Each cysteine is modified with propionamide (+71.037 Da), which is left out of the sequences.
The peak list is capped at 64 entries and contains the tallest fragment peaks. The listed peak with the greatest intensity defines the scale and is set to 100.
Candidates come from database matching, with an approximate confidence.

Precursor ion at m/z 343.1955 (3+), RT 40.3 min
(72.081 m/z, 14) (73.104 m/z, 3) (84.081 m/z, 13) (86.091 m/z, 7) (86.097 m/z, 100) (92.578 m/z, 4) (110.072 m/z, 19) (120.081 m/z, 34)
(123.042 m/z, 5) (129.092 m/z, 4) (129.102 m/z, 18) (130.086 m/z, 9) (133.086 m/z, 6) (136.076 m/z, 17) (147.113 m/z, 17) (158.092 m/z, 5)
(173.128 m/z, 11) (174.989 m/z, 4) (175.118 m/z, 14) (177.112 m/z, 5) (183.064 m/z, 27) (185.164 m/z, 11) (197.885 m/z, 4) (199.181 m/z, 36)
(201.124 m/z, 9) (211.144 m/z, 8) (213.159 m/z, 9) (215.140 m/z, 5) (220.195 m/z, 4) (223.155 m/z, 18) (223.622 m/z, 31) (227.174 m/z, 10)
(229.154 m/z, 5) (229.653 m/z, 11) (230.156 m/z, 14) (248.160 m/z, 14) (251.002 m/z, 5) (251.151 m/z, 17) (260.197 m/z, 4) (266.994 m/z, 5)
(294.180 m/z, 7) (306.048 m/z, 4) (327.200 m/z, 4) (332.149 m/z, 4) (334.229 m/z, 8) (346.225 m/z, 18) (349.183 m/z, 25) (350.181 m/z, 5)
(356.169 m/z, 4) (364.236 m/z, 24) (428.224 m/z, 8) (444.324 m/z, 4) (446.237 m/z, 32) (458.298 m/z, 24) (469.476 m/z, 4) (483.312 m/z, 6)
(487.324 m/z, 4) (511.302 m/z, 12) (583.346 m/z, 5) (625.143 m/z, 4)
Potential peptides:
  HIIFAPSSR	0.95
Elemental formula: C47H74N14O12
Calculated mass: 1026.5611 Da
Precursor mass error: +3.5 ppm
Share of listed intensity explained: 54%
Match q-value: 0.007
Protein: N-acetylated-alpha-linked acidic dipeptidase 2 (NAALAD2, A0AAA9TAD7)
Protein positions: 679-687
Taxon: Bos taurus
Observed mass: 1026.565 Da
Peak assignments:
mz,ion
86.097,imm. L/I
110.072,imm. H
120.081,imm. F
158.092,y1-NH3
175.118,y1
199.181,int. II-CO
223.155,a2
223.622,y4²⁺
227.174,int. II
251.151,b2
346.225,b3-H2O
349.183,y3
364.236,b3
428.224,y4-H2O
446.237,y4
483.312,a4
511.302,b4

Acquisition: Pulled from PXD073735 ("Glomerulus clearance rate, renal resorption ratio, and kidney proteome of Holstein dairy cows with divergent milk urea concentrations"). The sample under study is from Bos taurus. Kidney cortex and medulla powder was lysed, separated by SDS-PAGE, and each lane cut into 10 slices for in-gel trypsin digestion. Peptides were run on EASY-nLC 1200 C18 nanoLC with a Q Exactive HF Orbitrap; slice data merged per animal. Enzymatic digestion was performed using trypsin. Mass spectrometer: Q Exactive HF.